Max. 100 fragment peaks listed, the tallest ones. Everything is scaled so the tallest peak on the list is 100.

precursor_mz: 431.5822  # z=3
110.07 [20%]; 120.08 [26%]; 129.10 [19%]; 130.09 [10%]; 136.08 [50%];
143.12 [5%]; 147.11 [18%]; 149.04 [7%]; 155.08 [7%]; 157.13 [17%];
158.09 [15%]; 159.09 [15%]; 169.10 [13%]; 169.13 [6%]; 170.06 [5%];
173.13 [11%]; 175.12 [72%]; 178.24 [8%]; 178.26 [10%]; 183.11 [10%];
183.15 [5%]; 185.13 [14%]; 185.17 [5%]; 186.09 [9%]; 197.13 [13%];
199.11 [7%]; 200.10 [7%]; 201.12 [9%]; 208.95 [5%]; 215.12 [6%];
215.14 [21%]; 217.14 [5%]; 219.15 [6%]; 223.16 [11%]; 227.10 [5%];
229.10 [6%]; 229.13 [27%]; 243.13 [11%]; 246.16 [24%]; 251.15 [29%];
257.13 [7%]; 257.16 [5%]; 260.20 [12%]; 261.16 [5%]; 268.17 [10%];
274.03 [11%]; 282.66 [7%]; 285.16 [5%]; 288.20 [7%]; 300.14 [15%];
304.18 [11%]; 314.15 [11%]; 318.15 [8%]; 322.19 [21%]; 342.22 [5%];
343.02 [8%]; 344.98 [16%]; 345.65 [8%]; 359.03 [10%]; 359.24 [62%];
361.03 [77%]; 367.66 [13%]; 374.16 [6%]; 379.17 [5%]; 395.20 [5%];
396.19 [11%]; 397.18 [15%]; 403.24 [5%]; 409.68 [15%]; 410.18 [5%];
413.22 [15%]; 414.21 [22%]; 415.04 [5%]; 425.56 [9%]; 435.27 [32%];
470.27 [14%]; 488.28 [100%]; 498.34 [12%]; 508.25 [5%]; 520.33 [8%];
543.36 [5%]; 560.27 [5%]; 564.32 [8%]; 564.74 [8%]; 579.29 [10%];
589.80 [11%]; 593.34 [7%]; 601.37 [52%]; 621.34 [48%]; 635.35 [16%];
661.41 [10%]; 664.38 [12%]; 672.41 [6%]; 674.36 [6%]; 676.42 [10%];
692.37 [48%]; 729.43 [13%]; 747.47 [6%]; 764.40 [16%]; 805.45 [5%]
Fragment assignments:
175.12: y1
246.16: y2
359.24: y3
488.28: y4
601.37: y5
672.41: y6
729.43: y7
251.15: b2
322.19: b3
435.27: b4
564.32: b5
282.66: b5²⁺
621.34: b6
692.37: b7
403.24: b8²⁺
158.09: y1-NH3
229.13: y2-NH3
342.22: y3-NH3
470.27: y4-H2O
304.18: b3-H2O
674.36: b7-H2O
223.16: a2
593.34: a6
664.38: a7
157.13: internal-LA-CO
185.13: internal-LA
215.14: internal-LE-CO
243.13: internal-LE
110.07: Imm-H
Shortlist:
1. HLALEGALELAR, probability 0.99
Mods: none | Calculated monoisotopic mass: 1291.7248 Da | Precursor error: -0.0 ppm | Share of listed intensity explained: 48% | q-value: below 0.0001 | Order taken from the database: H1-L2

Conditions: The sample originates from Moorella thermoacetica ATCC 39073. Recorded for this sample: strain: ATCC 39073. Enzyme used for proteolysis: trypsin. Acquisition: HCD on Orbitrap Fusion Lumos.